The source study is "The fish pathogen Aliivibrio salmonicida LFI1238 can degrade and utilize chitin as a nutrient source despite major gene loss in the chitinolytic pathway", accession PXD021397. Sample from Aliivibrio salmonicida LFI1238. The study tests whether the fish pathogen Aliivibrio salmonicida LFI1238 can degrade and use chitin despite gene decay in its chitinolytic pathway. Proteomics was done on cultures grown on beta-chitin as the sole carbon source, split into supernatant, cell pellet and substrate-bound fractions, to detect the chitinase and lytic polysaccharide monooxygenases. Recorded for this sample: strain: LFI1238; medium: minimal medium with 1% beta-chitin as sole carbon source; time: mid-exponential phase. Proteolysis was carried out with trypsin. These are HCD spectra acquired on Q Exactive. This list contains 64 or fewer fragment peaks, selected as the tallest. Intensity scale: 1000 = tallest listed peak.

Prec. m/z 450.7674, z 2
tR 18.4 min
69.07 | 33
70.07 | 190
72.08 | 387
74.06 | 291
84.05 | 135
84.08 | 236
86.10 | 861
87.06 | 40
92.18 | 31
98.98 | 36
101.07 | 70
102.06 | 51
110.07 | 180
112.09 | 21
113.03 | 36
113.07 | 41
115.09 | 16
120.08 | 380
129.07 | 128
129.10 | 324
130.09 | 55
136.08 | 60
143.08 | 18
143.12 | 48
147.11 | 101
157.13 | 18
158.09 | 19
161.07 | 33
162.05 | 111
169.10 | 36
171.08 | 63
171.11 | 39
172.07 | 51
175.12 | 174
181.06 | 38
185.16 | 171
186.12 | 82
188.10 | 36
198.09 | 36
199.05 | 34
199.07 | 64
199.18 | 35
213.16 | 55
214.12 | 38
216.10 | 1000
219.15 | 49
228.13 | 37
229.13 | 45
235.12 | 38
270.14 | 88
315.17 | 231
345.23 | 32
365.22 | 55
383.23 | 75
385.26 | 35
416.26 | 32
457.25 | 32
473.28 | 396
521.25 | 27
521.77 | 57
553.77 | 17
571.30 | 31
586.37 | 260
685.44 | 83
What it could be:
1. TNVIGAVAR, probability 0.99
Formula: C38H69N13O12
Precursor error: +1.5 ppm
Matched intensity: 62%
Protein: Asparagine--tRNA ligase (asnS, B6EKD0)
Position in protein: 131-139
Order not shown by the fragments: T1-N2, V7-A8
Fragment ions: 175.12 y1 | 345.23 y3 | 416.26 y4 | 473.28 y5 | 586.37 y6 | 685.44 y7 | 216.10 b2 | 315.17 b3 | 158.09 y1-NH3 | 229.13 y2-NH3 | 198.09 b2-H2O | 199.07 b2-NH3 | 74.06 a1 | 188.10 a2 | 101.07 GA-CO internal | 129.07 GA internal | 143.12 IG-CO internal | 171.11 IG internal | 185.16 VI-CO internal | 186.12 NV-CO internal | 213.16 VI internal | 214.12 NV internal | 228.13 GAV internal | 72.08 immonium V | 86.10 immonium L/I | 87.06 immonium N | 112.09 immonium R-NH3